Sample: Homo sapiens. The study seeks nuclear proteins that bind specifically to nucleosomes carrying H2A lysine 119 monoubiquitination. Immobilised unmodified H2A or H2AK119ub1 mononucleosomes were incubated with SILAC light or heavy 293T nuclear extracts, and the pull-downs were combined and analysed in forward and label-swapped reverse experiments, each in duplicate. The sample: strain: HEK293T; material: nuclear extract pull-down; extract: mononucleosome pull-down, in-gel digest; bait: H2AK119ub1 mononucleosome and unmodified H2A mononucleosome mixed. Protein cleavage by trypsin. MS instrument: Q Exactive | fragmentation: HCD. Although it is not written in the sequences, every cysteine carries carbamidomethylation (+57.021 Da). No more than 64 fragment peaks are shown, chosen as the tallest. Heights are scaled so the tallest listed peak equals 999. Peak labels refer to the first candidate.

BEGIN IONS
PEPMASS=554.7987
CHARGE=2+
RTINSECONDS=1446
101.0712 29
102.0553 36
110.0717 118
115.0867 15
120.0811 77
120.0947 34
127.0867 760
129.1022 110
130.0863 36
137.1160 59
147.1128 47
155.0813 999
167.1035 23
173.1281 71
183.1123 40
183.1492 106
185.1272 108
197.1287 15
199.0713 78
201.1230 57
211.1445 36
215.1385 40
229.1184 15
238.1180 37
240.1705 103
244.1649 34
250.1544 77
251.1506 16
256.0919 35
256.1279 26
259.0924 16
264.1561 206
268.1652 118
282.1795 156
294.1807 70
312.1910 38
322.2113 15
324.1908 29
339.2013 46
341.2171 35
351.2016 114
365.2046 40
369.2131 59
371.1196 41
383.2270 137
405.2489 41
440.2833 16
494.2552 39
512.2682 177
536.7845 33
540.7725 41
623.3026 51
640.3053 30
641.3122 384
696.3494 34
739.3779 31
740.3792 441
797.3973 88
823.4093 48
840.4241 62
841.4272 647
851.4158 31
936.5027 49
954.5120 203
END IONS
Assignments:
mz,ion
155.0813,b2
127.0867,a2
841.4272,y7
740.3792,y6
641.3122,y5
954.5120,y8
512.2682,y4
282.1795,y2
383.2270,y3
268.1652,b3
351.2016,b4-H2O
185.1272,y1
183.1492,int PL-CO
240.1705,a3
250.1544,b3-H2O
173.1281,int TV-CO
294.1807,int PLT-H2O
369.2131,b4
201.1230,int TV
623.3026,y5-H2O
936.5027,y8-H2O
823.4093,y7-H2O
183.1123,int TV-H2O
215.1385,int LT
494.2552,y4-H2O
312.1910,int PLT
102.0553,immonium E
211.1445,int PL
341.2171,a4
259.0924,int EE
197.1287,int LT-H2O
229.1184,int VE
Candidate peptides:
1. GPLTVEETPR[Label:13C(6)15N(4)], confident, 99%
Formula: C41[13C]6H79N9[15N]4O17 | Error: +2.6 ppm | Share of listed intensity explained: 77% | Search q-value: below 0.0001 | From protein: Mediator of DNA damage checkpoint protein 1 (MDC1, Q14676) | Position in protein: 143-152 | Taxon: Homo sapiens | Stretches of unproven order: G1-P2